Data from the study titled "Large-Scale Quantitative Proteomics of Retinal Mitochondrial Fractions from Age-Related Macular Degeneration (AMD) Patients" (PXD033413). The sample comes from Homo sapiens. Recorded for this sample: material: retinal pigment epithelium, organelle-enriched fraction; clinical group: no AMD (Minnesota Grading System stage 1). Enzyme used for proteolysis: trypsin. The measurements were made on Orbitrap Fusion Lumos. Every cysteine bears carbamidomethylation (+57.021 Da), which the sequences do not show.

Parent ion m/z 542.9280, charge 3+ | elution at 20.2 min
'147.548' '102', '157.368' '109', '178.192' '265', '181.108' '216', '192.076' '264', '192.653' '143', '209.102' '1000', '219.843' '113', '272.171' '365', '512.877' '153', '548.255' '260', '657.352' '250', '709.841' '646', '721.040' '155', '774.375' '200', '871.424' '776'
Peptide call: AHPGNAAHPGSGATEPR
Assignment confidence: 90%
Molecular formula: C67H103N25O23; Calculated monoisotopic mass: 1625.7659 Da; Bonds covered: 5 of 16; Protein: Coiled-coil domain-containing protein 107 (CCDC107, Q8WV48); Position in protein: 33-49; Species: Homo sapiens; Neutral mass: 1625.762 Da; Residues the ladder does not order: A1-H2, P3-A6, A7-H8, G10-E15, P16-R17
Peaks accounted for: 272.171: y2; 774.375: y8; 871.424: y9; 709.841: y15²⁺; 209.102: b2; 548.255: b6; 181.108: a2